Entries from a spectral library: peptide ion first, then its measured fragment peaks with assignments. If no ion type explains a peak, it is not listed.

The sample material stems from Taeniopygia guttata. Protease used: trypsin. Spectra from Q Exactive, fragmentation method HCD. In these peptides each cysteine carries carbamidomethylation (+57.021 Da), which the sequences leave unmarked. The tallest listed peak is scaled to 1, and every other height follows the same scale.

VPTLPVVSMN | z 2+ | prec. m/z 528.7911
74.061 ... 0.08 (immonium T)
86.097 ... 1.00 (immonium L/I)
87.056 ... 0.17 (immonium N)
104.053 ... 0.34 (immonium M)
133.061 ... 0.68 (y_1)
169.097 ... 0.02 (int. VS-H2O)
169.134 ... 0.07 (a_2)
171.113 ... 0.06 (int. PT-CO)
181.097 ... 0.04 (int. PT-H2O)
187.108 ... 0.02 (int. VS)
187.144 ... 0.04 (int. TL-CO)
191.085 ... 0.12 (int. SM-CO)
197.128 ... 0.14 (b_2)
199.108 ... 0.05 (int. PT)
215.139 ... 0.02 (int. TL)
219.079 ... 0.06 (int. SM)
247.074 ... 0.04 (y_2-NH3)
264.101 ... 0.07 (y_2)
294.181 ... 0.06 (int. PTL-H2O)
298.176 ... 0.05 (b_3)
312.192 ... 0.06 (int. PTL)
393.249 ... 0.04 (b_4-H2O)
411.264 ... 0.07 (b_4)
508.312 ... 0.02 (b_5)
607.387 ... 0.08 (b_6)
706.454 ... 0.02 (b_7)
775.466 ... 0.02 (b_8-H2O)
Assignment confidence: 0.99